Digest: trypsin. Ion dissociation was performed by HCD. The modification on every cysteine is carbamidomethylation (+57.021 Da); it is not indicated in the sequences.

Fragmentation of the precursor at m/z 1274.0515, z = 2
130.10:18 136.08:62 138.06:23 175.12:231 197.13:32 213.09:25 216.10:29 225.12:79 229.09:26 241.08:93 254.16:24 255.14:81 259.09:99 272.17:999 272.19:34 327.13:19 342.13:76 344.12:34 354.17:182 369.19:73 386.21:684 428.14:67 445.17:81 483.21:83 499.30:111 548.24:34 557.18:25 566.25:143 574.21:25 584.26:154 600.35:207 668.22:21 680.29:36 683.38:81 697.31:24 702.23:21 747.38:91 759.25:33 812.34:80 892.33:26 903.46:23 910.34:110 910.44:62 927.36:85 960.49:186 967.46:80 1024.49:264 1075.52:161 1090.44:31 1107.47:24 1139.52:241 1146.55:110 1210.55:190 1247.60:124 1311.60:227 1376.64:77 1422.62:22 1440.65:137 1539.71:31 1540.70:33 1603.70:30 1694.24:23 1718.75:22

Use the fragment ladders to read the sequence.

Precursor record: m/z 1274.0515 | charge 2+ | neutral mass 2546.088 Da.

With water plus a proton (19.018) as the starting point, the y ladder from the C-terminus reads:
y1 175.12: +156.10 = R
y2 272.17: +97.05 = P
y3 386.21: +114.04 = N
y4 499.30: +113.09 = L/I
y5 600.35: +101.05 = T
y6 747.38: +147.03 = M(+15.99)
y7 910.44: +163.06 = Y
y8 967.46: +57.02 = G
y9 1024.49: +57.03 = G
y10 1139.52: +115.03 = D
y11 1210.55: +71.03 = A
y12 1311.60: +101.05 = T
y13 1440.65: +129.05 = E
y14 1603.70: +163.05 = Y
From the last y ion to the intact peptide (MH+): 943.40 = unidentified residues

Result: <943.40>YETADGGYM(ox)TLNPR, incomplete where a mass is shown. Leu and Ile weigh the same, so both are written L.

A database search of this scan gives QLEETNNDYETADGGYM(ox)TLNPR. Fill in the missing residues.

QLEETNND accounts for the 943.40 gap (calc. 943.388).
Peptide mass: 2546.087 Da (calculated).

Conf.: 99%
Peak assignments: {"imm(Y)": 136.08, "y1": 175.12, "int(TN)": 216.10, "b2-NH3": 225.12, "int(NN)": 229.09, "int(EE-H2O)": 241.08, "y2-H2O": 254.16, "y2-NH3": 255.14, "int(EE)": 259.09, "y2": 272.17, "int(NND)": 344.12, "b3-NH3": 354.17, "y3-NH3": 369.19, "y3": 386.21, "int(TNND)": 445.17, "b4-NH3": 483.21, "y4": 499.30, "b5-NH3": 584.26, "y5": 600.35, "y6-CH4SO": 683.38, "b6-H2O": 697.31, "y6": 747.38, "b7-NH3": 812.34, "y7": 910.44, "b8-NH3": 927.36, "y9-CH4SO": 960.49, "y8": 967.46, "y9": 1024.49, "y10-CH4SO": 1075.52, "b9-NH3": 1090.44, "b9": 1107.47, "y10": 1139.52, "y11-CH4SO": 1146.55, "y11": 1210.55, "y12-CH4SO": 1247.60, "y12": 1311.60, "y13-CH4SO": 1376.64, "y13-H2O": 1422.62, "y13": 1440.65, "y14-CH4SO": 1539.71, "y14-CH4SO isotope": 1540.70, "y14": 1603.70, "y15": 1718.75}